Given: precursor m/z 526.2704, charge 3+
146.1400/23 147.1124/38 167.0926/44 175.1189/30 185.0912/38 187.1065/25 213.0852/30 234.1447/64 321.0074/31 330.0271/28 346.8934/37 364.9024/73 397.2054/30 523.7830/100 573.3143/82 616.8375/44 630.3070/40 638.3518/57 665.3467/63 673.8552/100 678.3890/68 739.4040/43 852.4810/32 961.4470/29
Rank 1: ETNSVH(cam)ITGLAYSK (confidence 90%)
Modifications: carbamidomethylation on H6; Molecular formula: C68H109N19O24; Mass error: +0.1 ppm; Share of listed intensity explained: 62%; Bonds covered: 10 of 13; Order not shown by the fragments: E1-T2, G9-A11
Fragment ions: {"147.1124": "y1 +K", "234.1447": "y2 +S", "397.2054": "y3 +Y", "638.3518": "y6 +GLA", "739.4040": "y7 +T", "852.4810": "y8 +I", "523.7830": "y9^2 +H(cam)", "573.3143": "y10^2 +V", "616.8375": "y11^2 +S", "673.8552": "y12^2 +N", "665.3467": "y12-NH3^2", "213.0852": "b2-H2O", "187.1065": "internal-SV"}

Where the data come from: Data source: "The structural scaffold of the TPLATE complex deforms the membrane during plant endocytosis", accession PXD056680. Species sampled: Arabidopsis thaliana. Proteolysis was carried out with trypsin.